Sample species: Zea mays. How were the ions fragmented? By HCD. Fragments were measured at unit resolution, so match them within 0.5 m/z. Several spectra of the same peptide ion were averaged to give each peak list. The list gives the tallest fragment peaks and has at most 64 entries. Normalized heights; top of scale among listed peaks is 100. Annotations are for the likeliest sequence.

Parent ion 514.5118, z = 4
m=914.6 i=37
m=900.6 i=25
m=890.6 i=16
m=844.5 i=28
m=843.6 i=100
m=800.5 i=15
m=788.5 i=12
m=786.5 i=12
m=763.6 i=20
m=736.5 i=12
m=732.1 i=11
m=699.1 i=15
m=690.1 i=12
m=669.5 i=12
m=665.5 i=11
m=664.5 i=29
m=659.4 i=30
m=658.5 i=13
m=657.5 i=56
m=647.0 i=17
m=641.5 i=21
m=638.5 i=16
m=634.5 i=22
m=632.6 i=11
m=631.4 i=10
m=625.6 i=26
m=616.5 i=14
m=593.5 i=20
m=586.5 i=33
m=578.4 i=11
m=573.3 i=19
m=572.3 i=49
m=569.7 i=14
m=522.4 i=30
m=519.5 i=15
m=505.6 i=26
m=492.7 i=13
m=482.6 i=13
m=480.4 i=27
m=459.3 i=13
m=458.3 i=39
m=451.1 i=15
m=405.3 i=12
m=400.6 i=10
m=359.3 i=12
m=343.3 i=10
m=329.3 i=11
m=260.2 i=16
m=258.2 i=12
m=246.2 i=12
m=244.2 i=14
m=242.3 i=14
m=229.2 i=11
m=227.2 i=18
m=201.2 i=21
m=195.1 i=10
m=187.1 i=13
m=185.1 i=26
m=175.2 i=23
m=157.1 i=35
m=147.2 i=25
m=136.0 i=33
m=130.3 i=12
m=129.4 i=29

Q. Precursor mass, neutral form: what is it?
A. With 1.00728 as the proton mass, (m/z − 1.00728) × 4 = 2054.018 Da.

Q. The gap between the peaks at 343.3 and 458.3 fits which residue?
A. Gap 115.0: aspartate (D), residue mass 115.0.

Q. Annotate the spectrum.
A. imm(Y) at 136.0; y1 at 147.2; b2-NH3 at 227.2; y2-H2O at 242.3; b2 at 244.2; y2 at 260.2; b3 at 343.3; y3-H2O at 405.3; b4 at 458.3; y4 at 480.4; y9++ at 519.5; b5 at 572.3; b5 isotope at 573.3; b10++ at 578.4; y5 at 593.5; y11++ at 634.5; b11++ at 647.0; b6 at 659.4; y6 at 664.5; y6 isotope at 665.5; y12++ at 699.1; b13++ at 732.1; y7 at 763.6; b7 or b14++ at 788.5; y8 at 900.6

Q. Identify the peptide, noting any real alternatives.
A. SRVDNSEETHHVAIGYLK - high

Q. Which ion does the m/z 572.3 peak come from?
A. m/z 572.3 is assigned as b5, that is, the first 5 residues (SRVDN), charge 1+.

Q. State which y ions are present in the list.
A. y1, y2, y4, y5, y6, y7, y8, y9, y11 and y12.

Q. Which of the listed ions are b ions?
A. b2, b3, b4, b5, b6, b10, b11 and b13.